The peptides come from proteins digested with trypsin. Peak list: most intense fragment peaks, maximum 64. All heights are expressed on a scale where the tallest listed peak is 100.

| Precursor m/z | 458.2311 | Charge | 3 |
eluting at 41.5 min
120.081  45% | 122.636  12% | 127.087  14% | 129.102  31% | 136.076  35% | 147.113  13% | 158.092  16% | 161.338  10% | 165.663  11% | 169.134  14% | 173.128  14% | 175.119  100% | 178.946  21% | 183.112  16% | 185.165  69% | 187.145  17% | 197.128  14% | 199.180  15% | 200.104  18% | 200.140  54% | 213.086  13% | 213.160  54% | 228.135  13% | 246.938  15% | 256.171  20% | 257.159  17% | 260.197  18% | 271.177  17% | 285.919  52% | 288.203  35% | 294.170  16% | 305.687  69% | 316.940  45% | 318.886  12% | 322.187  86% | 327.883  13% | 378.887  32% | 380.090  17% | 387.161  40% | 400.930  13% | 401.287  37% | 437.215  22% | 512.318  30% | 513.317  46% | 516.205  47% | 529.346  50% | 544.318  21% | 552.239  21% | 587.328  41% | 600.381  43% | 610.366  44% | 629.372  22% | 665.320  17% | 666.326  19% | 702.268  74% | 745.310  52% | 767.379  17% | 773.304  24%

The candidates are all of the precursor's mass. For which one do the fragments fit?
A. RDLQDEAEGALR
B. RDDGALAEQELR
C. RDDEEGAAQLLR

C: RDDEEGAAQLLR. b and y ion matches: 2 for A, 3 for B and 9 for C.

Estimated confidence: confident, 99%
Peak identities: 158.092 y1-NH3 | 175.119 y1 | 200.104 internal-GAA | 271.177 y2-NH3 | 288.203 y2 | 387.161 b3 | 401.287 y3 | 512.318 y4-NH3 | 516.205 b4 | 529.346 y4 | 600.381 y5 | 702.268 b6 | 745.310 a7 | 773.304 b7